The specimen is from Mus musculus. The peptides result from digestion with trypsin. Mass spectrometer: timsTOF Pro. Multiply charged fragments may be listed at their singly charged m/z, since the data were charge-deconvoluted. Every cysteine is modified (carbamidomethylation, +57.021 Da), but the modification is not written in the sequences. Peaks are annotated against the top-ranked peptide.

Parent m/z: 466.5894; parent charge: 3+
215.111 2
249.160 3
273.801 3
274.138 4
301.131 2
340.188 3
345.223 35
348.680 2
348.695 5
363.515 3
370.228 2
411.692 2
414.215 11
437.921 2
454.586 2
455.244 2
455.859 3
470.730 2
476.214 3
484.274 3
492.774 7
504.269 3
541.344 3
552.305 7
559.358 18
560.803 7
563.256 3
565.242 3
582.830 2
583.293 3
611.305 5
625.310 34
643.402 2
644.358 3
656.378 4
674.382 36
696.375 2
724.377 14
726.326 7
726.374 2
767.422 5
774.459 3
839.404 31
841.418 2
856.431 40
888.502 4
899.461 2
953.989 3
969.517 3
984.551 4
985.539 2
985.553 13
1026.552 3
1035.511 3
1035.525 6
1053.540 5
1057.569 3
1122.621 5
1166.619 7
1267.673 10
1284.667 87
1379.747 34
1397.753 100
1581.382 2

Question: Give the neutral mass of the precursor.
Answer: It comes to 1396.746 Da, via (m/z − 1.00728) × 3.

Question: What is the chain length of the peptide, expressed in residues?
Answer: Peptide length = 11 residues.

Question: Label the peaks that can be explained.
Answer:
- y3, 345.223
- y4, 559.358
- y5, 674.382
- y8, 984.551
- y8^2, 492.774
- y10, 1284.667
- b3, 414.215
- b5, 625.310
- b6, 724.377
- b7, 839.404
- b8, 1053.540
- b9, 1166.619
- y2-17, 215.111
- y4-18, 541.344
- y5-18, 656.378
- y9-18^2, 552.305
- b7-17^2, 411.692
- b8-18, 1035.525
- a2, 249.160
- precursor, 1397.753
- internal-YH, 301.131

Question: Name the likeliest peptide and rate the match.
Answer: IYHPNVDK[hydroxyisobutyryl]LGR
Confidence: 90%